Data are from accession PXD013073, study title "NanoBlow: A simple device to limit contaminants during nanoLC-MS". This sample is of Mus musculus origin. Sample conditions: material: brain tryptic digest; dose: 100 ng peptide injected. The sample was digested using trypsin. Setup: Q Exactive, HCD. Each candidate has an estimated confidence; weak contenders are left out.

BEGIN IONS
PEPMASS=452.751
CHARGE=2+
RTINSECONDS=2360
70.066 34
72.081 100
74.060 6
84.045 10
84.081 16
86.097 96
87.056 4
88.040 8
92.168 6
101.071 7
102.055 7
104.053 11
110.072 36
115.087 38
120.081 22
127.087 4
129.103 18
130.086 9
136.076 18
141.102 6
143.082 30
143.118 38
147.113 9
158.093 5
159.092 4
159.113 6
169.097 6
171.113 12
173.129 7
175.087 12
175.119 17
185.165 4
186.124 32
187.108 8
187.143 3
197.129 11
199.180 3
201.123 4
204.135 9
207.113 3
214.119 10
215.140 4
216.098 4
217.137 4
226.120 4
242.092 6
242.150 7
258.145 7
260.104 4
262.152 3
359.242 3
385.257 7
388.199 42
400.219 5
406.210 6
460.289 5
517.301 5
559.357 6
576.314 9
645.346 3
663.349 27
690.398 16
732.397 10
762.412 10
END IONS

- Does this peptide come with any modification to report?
  No, none.

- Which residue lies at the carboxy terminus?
  Arginine, written R.

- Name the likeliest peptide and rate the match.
  * LGASARSSR (prob. 0.98)

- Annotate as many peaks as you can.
  L/I immonium	86.097
a2	143.118
y1-NH3	158.093
b2	171.113
y1	175.119
int(GAS)	216.098
b3	242.150
y2	262.152
b5	400.219
y6-H2O	645.346
y6	663.349

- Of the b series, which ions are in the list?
  b2, b3 and b5.

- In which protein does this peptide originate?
  Succinyl-CoA:3-ketoacid coenzyme A transferase 1, mitochondrial (Oxct1, Q9D0K2), residues 13 to 21.

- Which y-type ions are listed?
  y1, y2 and y6.